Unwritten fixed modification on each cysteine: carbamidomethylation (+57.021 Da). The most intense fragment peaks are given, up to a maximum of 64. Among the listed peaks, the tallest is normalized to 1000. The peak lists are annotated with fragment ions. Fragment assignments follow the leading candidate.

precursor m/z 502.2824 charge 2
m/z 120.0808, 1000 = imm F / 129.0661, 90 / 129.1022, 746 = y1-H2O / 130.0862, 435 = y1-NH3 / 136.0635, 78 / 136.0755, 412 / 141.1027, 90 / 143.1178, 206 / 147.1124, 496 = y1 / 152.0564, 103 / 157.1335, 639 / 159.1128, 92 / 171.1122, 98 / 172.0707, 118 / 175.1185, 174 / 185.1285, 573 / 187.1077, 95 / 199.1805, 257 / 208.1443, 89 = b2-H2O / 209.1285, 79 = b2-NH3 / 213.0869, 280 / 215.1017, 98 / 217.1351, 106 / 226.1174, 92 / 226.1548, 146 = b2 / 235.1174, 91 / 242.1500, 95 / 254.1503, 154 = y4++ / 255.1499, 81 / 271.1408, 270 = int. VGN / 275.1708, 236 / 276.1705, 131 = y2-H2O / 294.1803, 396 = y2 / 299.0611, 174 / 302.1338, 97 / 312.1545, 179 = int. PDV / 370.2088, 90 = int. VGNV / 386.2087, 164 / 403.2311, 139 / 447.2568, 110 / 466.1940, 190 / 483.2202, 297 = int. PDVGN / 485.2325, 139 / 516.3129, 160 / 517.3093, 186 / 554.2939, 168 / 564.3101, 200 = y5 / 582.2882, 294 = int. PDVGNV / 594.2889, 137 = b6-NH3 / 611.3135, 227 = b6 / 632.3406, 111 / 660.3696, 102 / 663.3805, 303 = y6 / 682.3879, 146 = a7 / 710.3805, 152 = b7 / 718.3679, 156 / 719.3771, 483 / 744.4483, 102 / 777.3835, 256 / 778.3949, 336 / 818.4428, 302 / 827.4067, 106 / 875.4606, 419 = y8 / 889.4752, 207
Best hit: KPDVGNVFK
Conf.: secure, 99%
Also possible: n/a
Mods: none; Chemical formula: C46H74N12O13; Calculated mass: 1002.5498 Da; Error: +0.4 ppm; Explained intensity: 45%; Bond coverage: 8 of 8; Organism: Planoprotostelium fungivorum; Order not shown by the fragments: none
Likely interfering peptide: LAVSDLQGAK (2+), giving b2 185.1285, y3 275.1708, y4 403.2311, y5 516.3129, y7 718.3679

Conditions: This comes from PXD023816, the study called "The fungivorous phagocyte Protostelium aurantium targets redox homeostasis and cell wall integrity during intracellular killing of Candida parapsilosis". The study's record names Lodderomyces parapsilosis and Planoprotostelium fungivorum. Conditions of this sample: material: amoeba trophozoite cytoplasmic granules; medium: 2 mM phosphate buffer with Candida parapsilosis as food; extract: 2% acetic acid extract of membrane pellet, 10 kDa concentrated. The digesting enzyme was trypsin. Analysis was carried out on Q Exactive HF.